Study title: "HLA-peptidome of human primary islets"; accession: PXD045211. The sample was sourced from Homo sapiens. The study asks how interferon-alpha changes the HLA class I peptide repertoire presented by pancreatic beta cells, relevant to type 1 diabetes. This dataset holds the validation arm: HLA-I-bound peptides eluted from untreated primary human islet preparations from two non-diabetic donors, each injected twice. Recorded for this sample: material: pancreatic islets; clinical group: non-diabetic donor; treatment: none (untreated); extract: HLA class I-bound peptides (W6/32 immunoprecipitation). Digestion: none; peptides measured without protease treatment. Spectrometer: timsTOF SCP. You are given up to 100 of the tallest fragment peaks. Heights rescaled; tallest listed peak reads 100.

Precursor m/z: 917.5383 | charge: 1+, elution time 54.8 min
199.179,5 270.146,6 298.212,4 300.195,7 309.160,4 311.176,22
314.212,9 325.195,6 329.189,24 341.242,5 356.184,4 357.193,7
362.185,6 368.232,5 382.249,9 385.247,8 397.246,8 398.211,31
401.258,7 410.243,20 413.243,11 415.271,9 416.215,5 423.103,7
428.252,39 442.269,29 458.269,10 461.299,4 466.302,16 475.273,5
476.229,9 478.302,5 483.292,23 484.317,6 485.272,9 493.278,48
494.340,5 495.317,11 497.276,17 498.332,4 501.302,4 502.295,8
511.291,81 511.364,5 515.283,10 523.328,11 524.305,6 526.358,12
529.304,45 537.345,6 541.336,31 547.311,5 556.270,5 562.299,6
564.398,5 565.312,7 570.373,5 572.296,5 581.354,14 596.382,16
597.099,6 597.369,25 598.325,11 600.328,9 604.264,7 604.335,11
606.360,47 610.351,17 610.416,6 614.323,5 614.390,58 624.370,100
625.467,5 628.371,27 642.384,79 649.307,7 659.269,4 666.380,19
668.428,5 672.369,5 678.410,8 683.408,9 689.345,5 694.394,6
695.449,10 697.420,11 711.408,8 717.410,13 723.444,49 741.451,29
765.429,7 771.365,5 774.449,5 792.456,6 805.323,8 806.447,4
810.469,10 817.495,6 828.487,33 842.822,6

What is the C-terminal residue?
Alanine [A].

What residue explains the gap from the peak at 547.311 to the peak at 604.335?
Observed 57.024, residue mass 57.021, matched to glycine (G).

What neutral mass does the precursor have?
916.531 Da. Working: subtract the proton mass 1.00728 from the m/z, then multiply by 1.

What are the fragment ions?
547.31 y6, 604.34 y7 +G, 717.41 y8 +L, 314.21 b3 +SLL, 428.25 b5 +GG, 529.30 b6 +T, 642.38 b7 +L, 741.45 b8 +V, 828.49 b9 +S, 410.24 b5-H2O, 511.29 b6-H2O, 624.37 b7-H2O, 723.44 b8-H2O, 810.47 b9-H2O, 501.30 a6, 614.39 a7, 300.20 int. LVS, 329.19 int. LGGT

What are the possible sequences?
SLLGGTLVSA
How sure: secure

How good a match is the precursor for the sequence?
Since the calculated m/z is 917.5302, the error works out to +8.8 ppm.

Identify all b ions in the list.
b3, b5, b6, b7, b8 and b9.

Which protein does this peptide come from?
Solute carrier family 67 member A1 (SLC67A1, Q96BI1), residues 168 to 177.

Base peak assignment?
m/z 624.370 is assigned as b7-H2O, that is, the first 7 residues (SLLGGTL), charge 1+ after loss of water.